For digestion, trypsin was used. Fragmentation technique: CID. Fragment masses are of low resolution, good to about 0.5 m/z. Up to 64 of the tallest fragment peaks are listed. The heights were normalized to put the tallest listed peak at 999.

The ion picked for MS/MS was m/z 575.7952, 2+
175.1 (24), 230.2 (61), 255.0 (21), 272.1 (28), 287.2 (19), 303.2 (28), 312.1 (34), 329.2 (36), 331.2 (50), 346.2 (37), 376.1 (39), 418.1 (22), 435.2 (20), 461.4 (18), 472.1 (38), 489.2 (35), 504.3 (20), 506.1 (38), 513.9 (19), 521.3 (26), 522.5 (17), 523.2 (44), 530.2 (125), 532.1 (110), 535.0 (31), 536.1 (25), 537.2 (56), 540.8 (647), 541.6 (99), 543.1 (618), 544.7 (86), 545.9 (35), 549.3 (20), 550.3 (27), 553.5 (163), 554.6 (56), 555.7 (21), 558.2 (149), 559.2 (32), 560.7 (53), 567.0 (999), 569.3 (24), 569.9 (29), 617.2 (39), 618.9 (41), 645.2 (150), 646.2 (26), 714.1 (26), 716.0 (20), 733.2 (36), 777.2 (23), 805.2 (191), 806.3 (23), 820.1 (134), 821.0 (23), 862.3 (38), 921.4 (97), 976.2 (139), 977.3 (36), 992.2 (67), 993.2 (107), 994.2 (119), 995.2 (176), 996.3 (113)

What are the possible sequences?
[TMT6plex]-TSNLC[Carbamidomethyl]GNR
Assignment confidence: 0.99

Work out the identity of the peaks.
- 418.1: b2
- 506.1: y4
- 532.1: b3
- 567.0: precursor-H2O++
- 617.2: a4
- 645.2: b4
- 646.2: b4 iso1
- 733.2: y6
- 777.2: a5
- 805.2: b5
- 806.3: b5 iso1
- 820.1: y7
- 821.0: y7 iso1
- 862.3: b6
- 976.2: b7
- 977.3: b7 iso1

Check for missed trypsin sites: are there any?
It has none.

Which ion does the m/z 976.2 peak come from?
That peak, m/z 976.2, is b7: the first 7 residues (TSNLCGN), charge 1+.

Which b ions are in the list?
b2, b3, b4, b5, b6 and b7.